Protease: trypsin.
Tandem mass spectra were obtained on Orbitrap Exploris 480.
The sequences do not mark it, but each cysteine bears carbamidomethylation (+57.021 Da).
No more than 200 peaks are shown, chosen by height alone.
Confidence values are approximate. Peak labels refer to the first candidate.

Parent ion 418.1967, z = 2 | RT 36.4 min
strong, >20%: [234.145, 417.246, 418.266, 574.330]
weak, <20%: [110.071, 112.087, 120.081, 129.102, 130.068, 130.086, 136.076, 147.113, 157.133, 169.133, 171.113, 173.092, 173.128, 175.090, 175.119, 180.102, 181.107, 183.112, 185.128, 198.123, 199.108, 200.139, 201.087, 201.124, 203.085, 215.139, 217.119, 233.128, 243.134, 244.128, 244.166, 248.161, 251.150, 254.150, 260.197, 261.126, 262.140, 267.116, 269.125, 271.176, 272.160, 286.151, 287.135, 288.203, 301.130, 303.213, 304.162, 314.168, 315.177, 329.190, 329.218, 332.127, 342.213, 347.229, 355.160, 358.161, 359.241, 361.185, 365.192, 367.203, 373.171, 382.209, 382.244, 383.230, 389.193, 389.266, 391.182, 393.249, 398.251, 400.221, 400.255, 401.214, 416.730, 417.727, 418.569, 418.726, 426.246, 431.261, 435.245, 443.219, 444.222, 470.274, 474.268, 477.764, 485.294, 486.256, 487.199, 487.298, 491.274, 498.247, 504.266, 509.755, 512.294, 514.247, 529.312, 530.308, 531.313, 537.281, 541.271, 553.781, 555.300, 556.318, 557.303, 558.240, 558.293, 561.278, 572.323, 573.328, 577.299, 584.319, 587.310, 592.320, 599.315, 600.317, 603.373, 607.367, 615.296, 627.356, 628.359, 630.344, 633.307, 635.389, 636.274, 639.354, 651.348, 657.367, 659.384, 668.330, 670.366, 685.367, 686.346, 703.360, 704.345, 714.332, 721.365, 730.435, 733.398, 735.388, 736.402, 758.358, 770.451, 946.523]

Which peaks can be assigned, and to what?
- y1-H2O, 129.102
- y6, 704.345
- y1, 147.113
- y5, 633.307
- y2, 262.140
- a2, 175.090
- y4, 504.266
- y1-NH3, 130.086
- y3-H2O, 373.171
- y5-H2O, 615.296
- y3, 391.182
- b2, 203.085
- internal IED, 358.161
- internal AEI, 314.168
- b3, 332.127
- y2-H2O, 244.128
- y4-H2O, 486.256

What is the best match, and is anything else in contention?
MAEIEDK
Posterior probability: 0.99